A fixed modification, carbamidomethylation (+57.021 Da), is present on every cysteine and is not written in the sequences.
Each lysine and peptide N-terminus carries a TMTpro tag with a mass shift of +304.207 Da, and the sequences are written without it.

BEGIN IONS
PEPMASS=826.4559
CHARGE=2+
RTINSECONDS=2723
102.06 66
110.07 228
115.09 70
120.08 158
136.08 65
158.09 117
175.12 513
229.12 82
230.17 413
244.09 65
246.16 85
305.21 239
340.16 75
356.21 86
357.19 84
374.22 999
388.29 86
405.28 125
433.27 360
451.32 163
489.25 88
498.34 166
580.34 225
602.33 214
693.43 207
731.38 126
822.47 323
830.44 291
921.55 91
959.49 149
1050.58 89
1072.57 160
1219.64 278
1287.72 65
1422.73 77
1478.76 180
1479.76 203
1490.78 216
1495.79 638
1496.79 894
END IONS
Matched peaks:
175.12,y1
246.16,y2
374.22,y3
489.25,y4
602.33,y5
731.38,y6
830.44,y7
959.49,y8
1072.57,y9
1219.64,y10
433.27,b1
580.34,b2
693.43,b3
822.47,b4
921.55,b5
1050.58,b6
158.09,y1-NH3
356.21,y3-H2O
357.19,y3-NH3
405.28,a1
102.06,imm E
120.08,imm F
305.21,whole tag
Sequences that fit:
  QFLEVELDQAR, probability 99%
Modifications: only the fixed ones
Formula: C67[13C]7H119N17[15N]2O23
Calculated monoisotopic mass: 1650.8902 Da
Error: +4.3 ppm
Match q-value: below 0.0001
Protein match: Nuclear mitotic apparatus protein 1 (Numa1, E9Q7G0)
Protein's organism: Mus musculus
Order not fixed by the main ion series: none

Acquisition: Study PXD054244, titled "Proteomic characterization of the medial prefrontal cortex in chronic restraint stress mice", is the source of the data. The biological source of the sample is Mus musculus. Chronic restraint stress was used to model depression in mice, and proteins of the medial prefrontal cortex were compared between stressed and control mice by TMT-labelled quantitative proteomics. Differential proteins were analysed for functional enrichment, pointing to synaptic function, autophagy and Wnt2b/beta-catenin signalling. The peptides come from proteins digested with trypsin. Spectra from Orbitrap Fusion Lumos.